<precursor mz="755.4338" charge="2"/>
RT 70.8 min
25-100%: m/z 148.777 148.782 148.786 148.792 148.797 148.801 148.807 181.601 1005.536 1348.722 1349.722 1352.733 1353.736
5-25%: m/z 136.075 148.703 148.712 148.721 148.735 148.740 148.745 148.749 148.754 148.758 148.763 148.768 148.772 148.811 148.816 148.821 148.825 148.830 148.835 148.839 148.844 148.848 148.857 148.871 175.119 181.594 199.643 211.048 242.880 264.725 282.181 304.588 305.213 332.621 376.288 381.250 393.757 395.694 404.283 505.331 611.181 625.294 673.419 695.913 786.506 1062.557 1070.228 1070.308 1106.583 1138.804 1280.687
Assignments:
175.119,y1 +R
625.294,y5
1005.536,y9
1106.583,y10 +T
404.283,b1 +(+304.21)-V
505.331,b2 +T
673.419,b4 +PA
786.506,b5 +I
376.288,a1
136.075,imm Y
305.213,whole tag
Best hit: (+304.21)-VTPAIVAYSER, probability 90%
Elemental formula: C62[13C]7H113N15[15N]2O20
Theoretical neutral mass: 1508.8523 Da
Share of listed intensity explained: 15%
Bonds covered: 6 of 10
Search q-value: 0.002
Observed mass: 1508.853 Da

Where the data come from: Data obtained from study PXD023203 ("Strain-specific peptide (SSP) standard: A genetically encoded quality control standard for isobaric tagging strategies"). This one is from Mus musculus. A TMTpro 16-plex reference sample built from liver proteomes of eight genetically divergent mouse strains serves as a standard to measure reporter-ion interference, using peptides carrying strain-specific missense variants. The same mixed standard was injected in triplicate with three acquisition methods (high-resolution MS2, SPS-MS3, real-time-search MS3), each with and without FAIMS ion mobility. Proteins were cut into peptides with trypsin. Note that the data were acquired on Orbitrap Eclipse with HCD fragmentation.